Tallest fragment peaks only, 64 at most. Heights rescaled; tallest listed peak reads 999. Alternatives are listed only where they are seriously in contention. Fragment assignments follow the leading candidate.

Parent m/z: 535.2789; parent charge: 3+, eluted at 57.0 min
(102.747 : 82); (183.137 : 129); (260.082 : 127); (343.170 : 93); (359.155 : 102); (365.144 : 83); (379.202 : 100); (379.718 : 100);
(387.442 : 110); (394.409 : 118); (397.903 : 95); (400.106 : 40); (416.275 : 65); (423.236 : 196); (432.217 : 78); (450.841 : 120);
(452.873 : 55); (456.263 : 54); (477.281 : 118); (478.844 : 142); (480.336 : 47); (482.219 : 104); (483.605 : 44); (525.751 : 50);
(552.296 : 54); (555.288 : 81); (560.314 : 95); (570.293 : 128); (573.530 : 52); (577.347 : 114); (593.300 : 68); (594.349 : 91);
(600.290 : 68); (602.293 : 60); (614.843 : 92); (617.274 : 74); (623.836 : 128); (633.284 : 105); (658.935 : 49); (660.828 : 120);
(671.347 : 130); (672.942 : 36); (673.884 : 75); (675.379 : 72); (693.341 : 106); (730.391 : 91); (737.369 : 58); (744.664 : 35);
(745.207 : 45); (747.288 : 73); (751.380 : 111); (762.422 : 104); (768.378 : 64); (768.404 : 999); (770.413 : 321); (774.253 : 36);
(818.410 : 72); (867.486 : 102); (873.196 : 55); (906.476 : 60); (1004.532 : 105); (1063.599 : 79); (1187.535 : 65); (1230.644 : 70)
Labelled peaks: 423.236 (y3 +TFR), 570.293 (y4 +F), 671.347 (y5 +T), 768.404 (y6 +P), 867.486 (y7 +V), 1004.532 (y8 +H), 730.391 (y12++), 359.155 (b3 +(cam)-SDV), 600.290 (b5 +QI), 737.369 (b6 +H), 552.296 (y4-H2O), 751.380 (y6-NH3), 818.410 (b7-H2O)
First choice: (cam)-SDVQIHVPTFTFR (0.85)
PTMs: carbamidomethylation on the N-terminus
Theoretical neutral mass: 1602.8154 Da
Precursor mass error: -0.4 ppm
Cleavages seen: 8 of 12
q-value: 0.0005
Source protein: Interferon-inducible double-stranded RNA-dependent protein kinase activator A (PRKRA, O75569)
Position in protein: 57-69
Species: Homo sapiens
Precursor neutral mass: 1602.815 Da

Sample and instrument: This one is from Homo sapiens. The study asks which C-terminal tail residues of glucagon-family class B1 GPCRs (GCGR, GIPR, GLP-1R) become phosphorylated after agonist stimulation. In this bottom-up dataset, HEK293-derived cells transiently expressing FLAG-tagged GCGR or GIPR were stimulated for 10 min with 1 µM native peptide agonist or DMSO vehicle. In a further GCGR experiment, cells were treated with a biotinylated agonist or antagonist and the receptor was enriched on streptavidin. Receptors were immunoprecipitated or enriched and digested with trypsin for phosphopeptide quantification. FreeStyle 293-F lysates; anti-FLAG (or streptavidin) enrichment on AssayMap Bravo; reduction, alkylation, trypsin/Lys-C digest; nanoElute C18 80 min gradient on timsTOF Pro, DDA-PASEF and DIA-PASEF; Mascot search and Skyline quantification. Experimental condition: strain: FreeStyle 293-F; material: cells; treatment: biotinylated GCGR antagonist; dose: 1 µM; time: 10 min. Digestion enzyme: trypsin.